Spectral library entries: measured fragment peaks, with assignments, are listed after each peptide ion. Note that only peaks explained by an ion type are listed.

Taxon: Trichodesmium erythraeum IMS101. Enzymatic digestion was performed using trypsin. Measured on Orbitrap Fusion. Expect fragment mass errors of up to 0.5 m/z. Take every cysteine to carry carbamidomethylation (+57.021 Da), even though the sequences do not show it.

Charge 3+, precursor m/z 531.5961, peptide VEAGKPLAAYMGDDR
  136.14  31 imm. Y
  175.17  23 y1
  201.18  45 a2
  211.21  6 b2-H2O
  229.16  27 b2
  282.20  11 b3-H2O
  290.20  52 y2
  462.20  42 y4
  463.22  9 y4 13C
  467.31  7 b5-H2O
  554.72  6 y10²⁺
  593.23  47 y5
  594.21  14 y5 13C
  756.28  34 y6
  757.27  14 y6 13C
  766.38  6 b8
  827.30  32 y7
  828.29  12 y7 13C
  837.45  14 b9
  838.43  8 b9 13C
  898.33  29 y8
  899.32  15 y8 13C
  1011.40  12 y9
  1012.42  6 y9 13C
  1108.48  100 y10
  1109.43  70 y10 13C
Match confidence: secure